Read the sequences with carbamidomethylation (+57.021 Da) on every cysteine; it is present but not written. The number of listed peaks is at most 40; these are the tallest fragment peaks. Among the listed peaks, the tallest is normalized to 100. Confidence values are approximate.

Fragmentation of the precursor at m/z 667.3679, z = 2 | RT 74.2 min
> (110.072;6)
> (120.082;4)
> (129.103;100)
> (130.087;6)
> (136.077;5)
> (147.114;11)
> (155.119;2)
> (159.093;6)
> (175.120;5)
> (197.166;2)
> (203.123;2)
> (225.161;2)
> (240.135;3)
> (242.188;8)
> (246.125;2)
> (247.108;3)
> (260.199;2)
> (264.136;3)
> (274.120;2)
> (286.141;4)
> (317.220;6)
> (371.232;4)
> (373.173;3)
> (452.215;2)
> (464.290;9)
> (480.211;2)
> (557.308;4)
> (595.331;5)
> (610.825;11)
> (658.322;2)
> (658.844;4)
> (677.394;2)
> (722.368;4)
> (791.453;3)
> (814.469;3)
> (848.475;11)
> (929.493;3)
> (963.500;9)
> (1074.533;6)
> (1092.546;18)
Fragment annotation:
147.114  y1
260.199  y2
317.220  y3
464.290  y4
595.331  y5
791.453  y7
848.475  y8
963.500  y9
1092.546  y10
610.825  y11 2+
242.188  b2
371.232  b3
1074.533  b10
129.103  y1-H2O
130.087  y1-NH3
225.161  b2-NH3
373.173  int KED
120.082  immonium F
Potential peptides:
* IKEDGPVMFGLK (99%)
Molecular formula: C61H100N14O17S
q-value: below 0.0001
Stretches of unproven order: P6-V7

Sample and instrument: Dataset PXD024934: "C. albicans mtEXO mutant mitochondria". Origin (species): Candida albicans. The sample: material: isolated mitochondria; extract: FASP trypsin digest. Protease for the digest: trypsin. Mass spectrometer LTQ Orbitrap Elite, fragmentation HCD.